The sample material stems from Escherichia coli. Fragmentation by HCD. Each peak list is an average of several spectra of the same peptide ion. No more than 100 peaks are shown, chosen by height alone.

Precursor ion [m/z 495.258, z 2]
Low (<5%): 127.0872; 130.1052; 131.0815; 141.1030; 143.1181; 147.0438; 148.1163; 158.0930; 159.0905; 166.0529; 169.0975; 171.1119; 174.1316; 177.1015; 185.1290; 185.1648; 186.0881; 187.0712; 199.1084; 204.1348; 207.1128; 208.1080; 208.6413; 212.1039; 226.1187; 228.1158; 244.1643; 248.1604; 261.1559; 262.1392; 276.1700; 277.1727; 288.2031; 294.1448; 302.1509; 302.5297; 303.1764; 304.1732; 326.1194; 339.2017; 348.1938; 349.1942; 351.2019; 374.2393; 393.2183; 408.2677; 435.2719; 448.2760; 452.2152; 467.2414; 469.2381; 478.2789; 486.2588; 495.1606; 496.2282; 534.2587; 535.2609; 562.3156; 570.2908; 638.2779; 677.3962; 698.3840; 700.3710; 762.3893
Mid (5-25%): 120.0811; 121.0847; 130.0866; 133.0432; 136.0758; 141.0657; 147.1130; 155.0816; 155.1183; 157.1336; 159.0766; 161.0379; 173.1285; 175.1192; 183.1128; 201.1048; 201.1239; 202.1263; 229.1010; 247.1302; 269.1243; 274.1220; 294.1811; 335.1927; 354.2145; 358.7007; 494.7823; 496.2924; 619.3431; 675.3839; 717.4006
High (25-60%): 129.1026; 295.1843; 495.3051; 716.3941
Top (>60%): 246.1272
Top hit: C[+57.0215]LPGNISTK (99%)
Mods: carbamidomethylation on C1
Molecular formula: C41H72N12O14S
Share of listed intensity explained: 44%
Bonds covered: 7 of 8
Species: Escherichia coli
Fragment ions: 246.1272 (a2), 716.3941 (y7), 129.1026 (y1-H2O), 147.1130 (y1), 269.1243 (internal-PGN), 133.0432 (a1), 717.4006 (y7 iso1), 130.0866 (y1-NH3), 358.7007 (y7++), 619.3431 (y6), 335.1927 (y3), 247.1302 (a2 iso1), 274.1220 (b2), 698.3840 (y7-H2O), 469.2381 (internal-PGNIS), 148.1163 (y1 iso1), 448.2760 (y4), 248.1604 (y2), 130.1052 (y1-H2O iso1), 562.3156 (y5), 570.2908 (internal-PGNIST)